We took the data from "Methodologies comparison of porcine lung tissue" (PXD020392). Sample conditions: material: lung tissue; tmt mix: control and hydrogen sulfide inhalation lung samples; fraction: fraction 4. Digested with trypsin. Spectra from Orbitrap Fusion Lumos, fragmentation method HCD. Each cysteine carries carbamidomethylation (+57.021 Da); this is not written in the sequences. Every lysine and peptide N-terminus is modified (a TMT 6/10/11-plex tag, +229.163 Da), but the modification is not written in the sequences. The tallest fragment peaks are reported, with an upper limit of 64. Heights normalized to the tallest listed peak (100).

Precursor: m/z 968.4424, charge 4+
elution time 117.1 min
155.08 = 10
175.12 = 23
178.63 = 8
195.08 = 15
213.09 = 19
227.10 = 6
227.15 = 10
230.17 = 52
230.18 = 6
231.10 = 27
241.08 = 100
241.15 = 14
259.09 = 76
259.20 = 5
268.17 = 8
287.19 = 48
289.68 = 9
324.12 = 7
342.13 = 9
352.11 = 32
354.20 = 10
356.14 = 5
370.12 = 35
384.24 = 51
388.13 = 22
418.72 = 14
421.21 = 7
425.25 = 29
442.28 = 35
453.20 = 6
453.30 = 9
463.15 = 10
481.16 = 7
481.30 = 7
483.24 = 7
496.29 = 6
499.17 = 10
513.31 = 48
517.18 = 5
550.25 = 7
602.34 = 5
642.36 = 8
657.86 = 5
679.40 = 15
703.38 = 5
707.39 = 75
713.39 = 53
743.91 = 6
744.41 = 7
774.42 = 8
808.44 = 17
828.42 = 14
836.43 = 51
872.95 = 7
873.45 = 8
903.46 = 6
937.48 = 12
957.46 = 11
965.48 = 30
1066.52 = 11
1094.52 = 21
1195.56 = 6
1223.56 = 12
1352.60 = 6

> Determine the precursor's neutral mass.
3869.740 Da, where the mass equals 4 times (m/z − 1.00728).

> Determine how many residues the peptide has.
30 residues long.

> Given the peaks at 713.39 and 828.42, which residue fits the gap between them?
The peaks are 115.03 apart, matching aspartate (D) with residue mass 115.03.

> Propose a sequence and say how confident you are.
GPPPEEEEEEEEEEEEEEATKEDAEAPGIR
Probability correct: 99%

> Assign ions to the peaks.
internal PG at 155.08, y_1 at 175.12, internal PE at 227.10, whole tag at 230.17, internal EE-CO at 231.10, internal EE-H2O at 241.08, internal EE at 259.09, a_1 at 259.20, internal PGI at 268.17, b_1 at 287.19, internal PEE at 356.14, internal EEE-H2O at 370.12, b_2 at 384.24, internal EEE at 388.13, internal PPPE at 421.21, y_4-NH3 at 425.25, y_4 at 442.28, internal PPEE at 453.20, a_3 at 453.30, b_3 at 481.30, y_5-NH3 at 496.29, y_5 at 513.31, internal EEEE at 517.18, internal PPPEE at 550.25, internal KED at 602.34, y_6 at 642.36, y_10++ at 657.86, a_5 at 679.40, internal TKED at 703.38, b_5 at 707.39, y_7 at 713.39, y_12++ at 743.91, y_12++ iso1 at 744.41, a_6 at 808.44, y_8 at 828.42, b_6 at 836.43, y_14++ at 872.95, y_14++ iso1 at 873.45, y_15++ at 937.48, y_9 at 957.46, b_7 at 965.48, y_17++ at 1066.52, b_8 at 1094.52, y_19++ at 1195.56, b_9 at 1223.56, b_10 at 1352.60

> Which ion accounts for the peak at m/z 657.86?
m/z 657.86: y_10++, the last 10 residues (KEDAEAPGIR), charge 2+.